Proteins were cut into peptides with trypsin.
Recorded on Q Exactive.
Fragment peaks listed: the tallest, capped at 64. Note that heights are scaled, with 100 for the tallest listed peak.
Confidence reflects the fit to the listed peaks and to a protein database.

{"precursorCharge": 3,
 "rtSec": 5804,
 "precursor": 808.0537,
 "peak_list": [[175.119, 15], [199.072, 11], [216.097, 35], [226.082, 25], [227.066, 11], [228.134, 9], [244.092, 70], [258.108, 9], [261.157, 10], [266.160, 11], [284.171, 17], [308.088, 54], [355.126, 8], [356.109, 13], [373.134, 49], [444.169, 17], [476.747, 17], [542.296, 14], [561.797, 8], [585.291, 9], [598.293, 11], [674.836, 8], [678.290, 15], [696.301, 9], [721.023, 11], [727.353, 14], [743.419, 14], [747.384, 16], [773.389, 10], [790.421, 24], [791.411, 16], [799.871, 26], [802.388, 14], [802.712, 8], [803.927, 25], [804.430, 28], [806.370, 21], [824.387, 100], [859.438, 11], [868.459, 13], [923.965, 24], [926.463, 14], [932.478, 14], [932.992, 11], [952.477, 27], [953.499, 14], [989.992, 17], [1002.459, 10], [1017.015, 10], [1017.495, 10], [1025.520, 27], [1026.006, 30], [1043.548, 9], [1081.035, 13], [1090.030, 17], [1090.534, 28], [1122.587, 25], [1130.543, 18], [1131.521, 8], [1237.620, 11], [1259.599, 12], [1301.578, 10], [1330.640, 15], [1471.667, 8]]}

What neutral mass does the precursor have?
2421.139 Da, obtained as 3 × (m/z − 1.00728).

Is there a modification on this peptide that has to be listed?
Negative.

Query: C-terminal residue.
Lysine (K).

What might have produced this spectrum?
{"NEEADQEIKQDGIKPEENAHK": "99%"}

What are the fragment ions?
216.10 is a(2), 226.08 is b(2)-H2O, 227.07 is b(2)-NH3, 244.09 is b(2), 258.11 is internal QE, 266.16 is y(2)-H2O, 284.17 is y(2), 355.13 is b(3)-H2O, 356.11 is b(3)-NH3, 373.13 is b(3), 444.17 is b(4), 476.75 is y(8) 2+, 561.80 is y(10) 2+, 598.29 is y(5), 747.38 is y(13) 2+, 803.93 is y(14) 2+, 804.43 is y(14) 2+ 13C, 806.37 is y(7)-H2O, 824.39 is y(7), 859.44 is y(15)-H2O 2+, 868.46 is y(15) 2+, 923.97 is y(16)-NH3 2+, 932.48 is y(16) 2+, 952.48 is y(8), 989.99 is y(17) 2+, 1025.52 is y(18) 2+, 1081.04 is y(19)-H2O 2+, 1090.03 is y(19) 2+, 1090.53 is y(19) 2+ 13C, 1122.59 is y(10), 1237.62 is y(11)

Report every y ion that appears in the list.
y2, y5, y7, y8, y10, y11, y13, y14, y15, y16, y17, y18 and y19.